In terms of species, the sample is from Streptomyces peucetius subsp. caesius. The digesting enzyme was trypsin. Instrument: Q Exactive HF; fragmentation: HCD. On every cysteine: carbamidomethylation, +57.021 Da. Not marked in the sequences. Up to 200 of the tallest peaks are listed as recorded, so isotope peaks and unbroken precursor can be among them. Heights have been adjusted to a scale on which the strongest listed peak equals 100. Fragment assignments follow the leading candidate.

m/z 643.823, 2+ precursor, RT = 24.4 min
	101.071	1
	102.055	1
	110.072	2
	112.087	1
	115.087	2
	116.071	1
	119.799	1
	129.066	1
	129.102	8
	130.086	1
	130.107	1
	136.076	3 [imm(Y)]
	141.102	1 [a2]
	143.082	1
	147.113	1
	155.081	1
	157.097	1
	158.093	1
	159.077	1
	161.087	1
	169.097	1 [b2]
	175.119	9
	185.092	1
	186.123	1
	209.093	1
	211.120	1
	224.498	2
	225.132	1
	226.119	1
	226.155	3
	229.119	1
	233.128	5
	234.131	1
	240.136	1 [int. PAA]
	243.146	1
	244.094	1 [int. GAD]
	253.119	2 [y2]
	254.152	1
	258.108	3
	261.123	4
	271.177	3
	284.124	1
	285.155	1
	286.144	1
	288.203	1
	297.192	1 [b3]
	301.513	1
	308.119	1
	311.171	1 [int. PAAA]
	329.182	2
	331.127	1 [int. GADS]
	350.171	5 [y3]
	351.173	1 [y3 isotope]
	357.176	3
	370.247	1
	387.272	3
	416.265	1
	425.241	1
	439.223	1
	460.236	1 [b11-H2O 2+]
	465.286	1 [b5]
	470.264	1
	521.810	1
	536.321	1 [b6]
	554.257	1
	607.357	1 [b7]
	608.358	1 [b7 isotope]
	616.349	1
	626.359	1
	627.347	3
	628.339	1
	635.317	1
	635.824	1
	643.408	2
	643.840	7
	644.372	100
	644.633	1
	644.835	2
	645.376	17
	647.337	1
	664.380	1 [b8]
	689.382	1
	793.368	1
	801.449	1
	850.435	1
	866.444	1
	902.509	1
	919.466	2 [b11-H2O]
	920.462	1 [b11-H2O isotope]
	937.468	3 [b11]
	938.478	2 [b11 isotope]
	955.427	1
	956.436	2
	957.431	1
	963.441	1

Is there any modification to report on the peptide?
None to report.

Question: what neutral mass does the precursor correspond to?
Neutral mass: 1285.631 Da; formula: (m/z − 1.00728) × 2.

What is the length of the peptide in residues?
A total of 14 residues.

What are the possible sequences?
* APKPAAAGADSPYA (0.99)

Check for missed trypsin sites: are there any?
No site was missed.

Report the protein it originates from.
Coproporphyrin III ferrochelatase (cpfC, A0ABY6ID40), residues 362 to 375.